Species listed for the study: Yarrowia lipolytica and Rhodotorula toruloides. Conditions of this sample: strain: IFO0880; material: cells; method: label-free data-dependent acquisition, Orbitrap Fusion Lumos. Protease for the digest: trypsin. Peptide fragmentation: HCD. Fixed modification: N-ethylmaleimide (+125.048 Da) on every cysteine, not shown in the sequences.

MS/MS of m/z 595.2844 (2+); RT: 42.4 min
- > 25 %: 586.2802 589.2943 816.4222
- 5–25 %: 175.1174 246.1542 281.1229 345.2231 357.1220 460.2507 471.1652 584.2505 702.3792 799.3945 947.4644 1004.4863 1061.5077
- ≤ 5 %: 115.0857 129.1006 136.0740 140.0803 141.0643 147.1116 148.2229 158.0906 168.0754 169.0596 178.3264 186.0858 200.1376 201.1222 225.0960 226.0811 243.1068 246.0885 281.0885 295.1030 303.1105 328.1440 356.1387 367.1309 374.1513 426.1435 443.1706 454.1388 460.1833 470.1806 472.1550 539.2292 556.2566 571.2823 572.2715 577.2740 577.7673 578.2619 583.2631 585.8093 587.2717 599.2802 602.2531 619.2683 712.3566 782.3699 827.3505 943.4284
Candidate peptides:
- QGGMNIEDVAR (confidence 0.99)
Elemental formula: C47H80N16O18S | Intensity explained: 80% | Bonds covered: 10 of 10 | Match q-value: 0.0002
Annotated peaks: 158.09: a2 | 168.08: b2-18 | 169.06: b2-17 | 175.12: y1 | 186.09: b2 | 225.10: b3-18 | 226.08: b3-17 | 243.11: b3 | 246.09: int(MN) | 246.15: y2 | 303.11: int(GMN) | 345.22: y3 | 356.14: b4-18 | 357.12: b4-17 | 374.15: b4 | 460.25: y4 | 470.18: b5-18 | 471.17: b5-17 | 571.28: y5-18 | 572.27: y5-17 | 583.26: b6-18 | 584.25: b6-17 | 586.28: parent-18(2+) | 589.29: y5 | 702.38: y6 | 799.39: y7-17 | 816.42: y7 | 827.35: b8-18 | 947.46: y8 | 1004.49: y9 | 1061.51: y10